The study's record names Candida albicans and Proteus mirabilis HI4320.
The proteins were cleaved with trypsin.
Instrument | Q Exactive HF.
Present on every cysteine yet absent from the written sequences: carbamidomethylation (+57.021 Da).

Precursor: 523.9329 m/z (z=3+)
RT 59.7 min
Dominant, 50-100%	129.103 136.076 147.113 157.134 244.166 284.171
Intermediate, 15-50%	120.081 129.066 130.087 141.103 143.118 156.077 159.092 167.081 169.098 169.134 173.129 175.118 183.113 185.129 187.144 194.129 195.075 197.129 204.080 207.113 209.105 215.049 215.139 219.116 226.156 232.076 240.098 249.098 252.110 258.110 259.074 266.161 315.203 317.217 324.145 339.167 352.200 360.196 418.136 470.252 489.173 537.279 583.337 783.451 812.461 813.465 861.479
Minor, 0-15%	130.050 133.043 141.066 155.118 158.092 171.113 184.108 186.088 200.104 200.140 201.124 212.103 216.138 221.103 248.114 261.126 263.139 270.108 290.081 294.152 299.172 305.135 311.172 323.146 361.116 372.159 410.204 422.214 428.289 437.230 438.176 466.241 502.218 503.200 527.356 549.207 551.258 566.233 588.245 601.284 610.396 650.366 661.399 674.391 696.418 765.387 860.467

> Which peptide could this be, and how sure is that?
1) ACEQVAQSILWHK 0.99

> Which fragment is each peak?
m/z 284.17: y2+
m/z 147.11: y1+
m/z 129.10: y1-H2O+
m/z 266.16: y2-H2O+
m/z 470.25: y3+
m/z 232.08: b2+
m/z 130.09: y1-NH3+
m/z 583.34: y4+
m/z 159.09: immonium W
m/z 783.45: y6+
m/z 489.17: b4+
m/z 204.08: a2+
m/z 588.25: b5+
m/z 361.12: b3+
m/z 133.04: immonium C(cam)
m/z 696.42: y5+
Probably co-isolated: QMIM(ox)VLAPK (2+), giving y2+ 244.17, y3+ 315.20, y4+ 428.29, y5+ 527.36, y6+ 674.39